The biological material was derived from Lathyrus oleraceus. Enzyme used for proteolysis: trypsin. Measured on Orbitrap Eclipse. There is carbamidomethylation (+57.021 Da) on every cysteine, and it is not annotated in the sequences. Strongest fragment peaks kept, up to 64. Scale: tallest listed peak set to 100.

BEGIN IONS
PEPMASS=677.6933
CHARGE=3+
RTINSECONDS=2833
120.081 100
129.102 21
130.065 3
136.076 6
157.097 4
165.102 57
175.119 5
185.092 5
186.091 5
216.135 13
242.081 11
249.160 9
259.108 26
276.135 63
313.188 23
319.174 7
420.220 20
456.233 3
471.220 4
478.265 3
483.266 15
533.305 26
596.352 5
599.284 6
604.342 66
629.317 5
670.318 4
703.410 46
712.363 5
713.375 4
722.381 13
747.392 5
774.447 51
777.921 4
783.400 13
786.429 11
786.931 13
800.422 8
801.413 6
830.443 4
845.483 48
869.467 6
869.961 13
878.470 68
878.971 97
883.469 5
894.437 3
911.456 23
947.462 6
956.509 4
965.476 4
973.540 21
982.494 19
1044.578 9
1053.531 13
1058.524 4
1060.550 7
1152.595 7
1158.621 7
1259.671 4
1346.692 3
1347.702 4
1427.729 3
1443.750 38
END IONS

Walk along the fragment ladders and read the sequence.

The precursor m/z of 677.6933 at charge 3+ translates to a neutral mass of 2030.058 Da.

From a start of water plus a proton (19.018), the y ions read from the C-terminal end:
y1 175.119: +156.101 = R
y3 319.174: +144.055 = a mass that would fit G + S
y4 420.220: +101.046 = T
y5 533.305: +113.085 = L/I
y6 604.342: +71.037 = A
y7 703.410: +99.068 = V
y8 774.447: +71.037 = A
y9 845.483: +71.036 = A
y10 973.540: +128.057 = Q
y11 1044.578: +71.038 = A
y12 1158.621: +114.043 = N
y13 1259.671: +101.050 = T
y14 1346.692: +87.021 = S
y15 1443.750: +97.058 = P
The last y ion falls 587.32 short of MH+, which corresponds to a gap, not read here

b series (read from the N-terminus; start 1.007, a proton):
b2 276.135: +275.128 = a mass that would fit F + Q, or K + M(+15.99)
b 1058.524: +782.389 = a gap, not read here
b 1427.729: +369.205 = a gap, not read here

Across the two ladders, b 276.135 to the complement of y 1443.750: 312.19 = maybe R + R

Partial sequence: [275.128][312.19]PSTNAQAAVALT[144.055]R. Mass does not tell L from I, so L stands for either.

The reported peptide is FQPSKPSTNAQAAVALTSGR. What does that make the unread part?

275.128 = FQ (calculated 275.127)
312.19 = PSK (calculated 312.180)
144.055 = SG (calculated 144.053)
Calculated mass 2030.055 Da; observed 2030.058 Da.

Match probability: 0.99
Labelled peaks: 120.081 [immonium F], 157.097 [internal PS-CO], 175.119 [y1], 185.092 [internal PS], 216.135 [internal SK], 259.108 [b2-NH3], 276.135 [b2], 313.188 [internal PSK], 319.174 [y3], 420.220 [y4], 471.220 [internal PSTNA], 478.265 [y10-H2O++], 533.305 [y5], 604.342 [y6], 629.317 [b12++], 703.410 [y7], 713.375 [y15-H2O++], 722.381 [y15++], 774.447 [y8], 777.921 [y16-NH3++], 786.429 [y16++], 786.931 [y16++ isotope], 845.483 [y9], 869.467 [y18-H2O++], 869.961 [y18-NH3++], 878.470 [y18++], 878.971 [y18++ isotope], 956.509 [y10-NH3], 973.540 [y10], 1044.578 [y11], 1058.524 [b10], 1158.621 [y12], 1259.671 [y13], 1346.692 [y14], 1347.702 [y14 isotope], 1427.729 [b14], 1443.750 [y15]